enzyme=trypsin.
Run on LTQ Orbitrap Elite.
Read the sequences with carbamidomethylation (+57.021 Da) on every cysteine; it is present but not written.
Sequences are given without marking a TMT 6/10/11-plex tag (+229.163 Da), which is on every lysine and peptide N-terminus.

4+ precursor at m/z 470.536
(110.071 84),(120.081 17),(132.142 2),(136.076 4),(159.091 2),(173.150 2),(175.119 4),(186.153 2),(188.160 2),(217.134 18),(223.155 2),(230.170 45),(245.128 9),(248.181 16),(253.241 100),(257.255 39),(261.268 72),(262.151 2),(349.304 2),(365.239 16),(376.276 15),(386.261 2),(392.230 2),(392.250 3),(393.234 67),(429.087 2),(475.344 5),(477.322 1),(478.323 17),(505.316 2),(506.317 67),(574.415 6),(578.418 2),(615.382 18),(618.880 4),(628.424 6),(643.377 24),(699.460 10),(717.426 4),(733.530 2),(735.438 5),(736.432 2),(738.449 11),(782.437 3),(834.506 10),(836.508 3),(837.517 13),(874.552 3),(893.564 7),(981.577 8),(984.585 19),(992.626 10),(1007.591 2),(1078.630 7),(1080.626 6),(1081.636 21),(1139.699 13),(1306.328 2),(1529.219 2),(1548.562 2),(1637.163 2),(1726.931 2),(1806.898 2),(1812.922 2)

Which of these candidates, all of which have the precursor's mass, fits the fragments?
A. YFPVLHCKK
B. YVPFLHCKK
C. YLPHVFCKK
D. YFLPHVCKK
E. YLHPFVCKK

E fits best.

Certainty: 0.99
What each peak is: {"Imm-H": 110.071, "Imm-F": 120.081, "Imm-Y": 136.076, "int(PF-CO)": 217.134, "intact tag": 230.170, "int(PF)": 245.128, "a1": 365.239, "y1": 376.276, "b1": 393.234, "a2": 478.323, "b2": 506.317, "a3": 615.382, "y6++": 618.880, "b3": 643.377, "y2": 733.530, "y8-NH3++": 735.438, "y3": 893.564, "y4": 992.626, "y5": 1139.699}